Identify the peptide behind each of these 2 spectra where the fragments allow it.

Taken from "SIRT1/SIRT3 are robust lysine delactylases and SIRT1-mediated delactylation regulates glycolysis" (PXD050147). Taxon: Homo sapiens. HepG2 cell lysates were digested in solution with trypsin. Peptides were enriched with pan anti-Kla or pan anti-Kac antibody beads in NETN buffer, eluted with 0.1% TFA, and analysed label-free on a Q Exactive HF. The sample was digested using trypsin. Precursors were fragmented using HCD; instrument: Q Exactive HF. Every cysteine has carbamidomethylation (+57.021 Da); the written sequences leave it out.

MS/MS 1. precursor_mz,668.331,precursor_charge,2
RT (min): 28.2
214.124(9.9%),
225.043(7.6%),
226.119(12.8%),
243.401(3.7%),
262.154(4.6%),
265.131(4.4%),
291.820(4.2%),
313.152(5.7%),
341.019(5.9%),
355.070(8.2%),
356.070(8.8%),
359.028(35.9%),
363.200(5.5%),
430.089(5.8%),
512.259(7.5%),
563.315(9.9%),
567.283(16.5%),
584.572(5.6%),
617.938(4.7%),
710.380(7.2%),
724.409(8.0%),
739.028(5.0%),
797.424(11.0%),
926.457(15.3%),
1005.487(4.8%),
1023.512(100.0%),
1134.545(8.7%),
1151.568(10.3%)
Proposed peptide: SPQPESFK(+72.02)TSR (0.90)
Calculated mass: 1334.6466 Da; Share of listed intensity explained: 64%
Labelled peaks: 226.119 internal PQ | 262.154 y2 | 313.152 b3 | 363.200 y3 | 512.259 y8(2+) | 563.315 y4 | 567.283 y9-H2O(2+) | 710.380 y5 | 797.424 y6 | 926.457 y7 | 1023.512 y8 | 1134.545 y9-NH3 | 1151.568 y9

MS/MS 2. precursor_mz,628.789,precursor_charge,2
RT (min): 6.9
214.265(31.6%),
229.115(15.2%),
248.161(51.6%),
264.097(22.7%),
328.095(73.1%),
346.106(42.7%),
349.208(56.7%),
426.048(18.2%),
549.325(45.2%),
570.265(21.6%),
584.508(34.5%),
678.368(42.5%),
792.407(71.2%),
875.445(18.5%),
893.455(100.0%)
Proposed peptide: ESM(+15.99)TNEK(+72.02)TTK (0.75); else none of these (0.25)
Labelled peaks: 248.161 y2 | 346.106 b3-H2O | 349.208 y3 | 549.325 y4 | 678.368 y5 | 792.407 y6 | 875.445 y7-H2O | 893.455 y7